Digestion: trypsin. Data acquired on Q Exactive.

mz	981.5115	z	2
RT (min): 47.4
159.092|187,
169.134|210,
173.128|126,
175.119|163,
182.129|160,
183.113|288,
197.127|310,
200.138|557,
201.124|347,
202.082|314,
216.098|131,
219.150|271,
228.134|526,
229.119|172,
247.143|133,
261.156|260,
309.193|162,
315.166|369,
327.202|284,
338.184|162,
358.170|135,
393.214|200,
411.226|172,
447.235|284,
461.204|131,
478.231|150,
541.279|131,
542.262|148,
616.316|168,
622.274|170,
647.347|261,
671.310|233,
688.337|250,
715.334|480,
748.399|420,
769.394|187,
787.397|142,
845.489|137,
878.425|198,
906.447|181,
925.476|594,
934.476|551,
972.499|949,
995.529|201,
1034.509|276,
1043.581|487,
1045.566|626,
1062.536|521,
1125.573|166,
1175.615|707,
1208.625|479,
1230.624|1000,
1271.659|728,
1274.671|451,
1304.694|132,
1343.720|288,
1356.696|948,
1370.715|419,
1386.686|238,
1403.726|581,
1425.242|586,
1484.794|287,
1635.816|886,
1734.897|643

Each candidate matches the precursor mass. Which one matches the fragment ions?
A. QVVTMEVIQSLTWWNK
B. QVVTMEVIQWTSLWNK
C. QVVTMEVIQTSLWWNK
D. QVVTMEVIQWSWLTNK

Pick B, QVVTMEVIQWTSLWNK. Matched b and y ions stand at 13 for A, 15 for B, 13 for C and 13 for D.

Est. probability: 99%
Peak assignments: 261.156 y2 | 447.235 y3 | 647.347 y5 | 748.399 y6 | 934.476 y7 | 1062.536 y8 | 1175.615 y9 | 1274.671 y10 | 1403.726 y11 | 1635.816 y13 | 1734.897 y14 | 228.134 b2 | 327.202 b3 | 688.337 b6 | 787.397 b7 | 1386.686 y11-NH3 | 309.193 b3-H2O | 411.226 b4-NH3 | 541.279 b5-H2O | 542.262 b5-NH3 | 671.310 b6-NH3 | 769.394 b7-H2O | 200.138 a2 | 972.499 prec-H2O^2+ | 173.128 int(VT-CO) | 183.113 int(VT-H2O) | 201.124 int(VT) | 229.119 int(EV) | 461.204 int(VTME) | 159.092 immonium W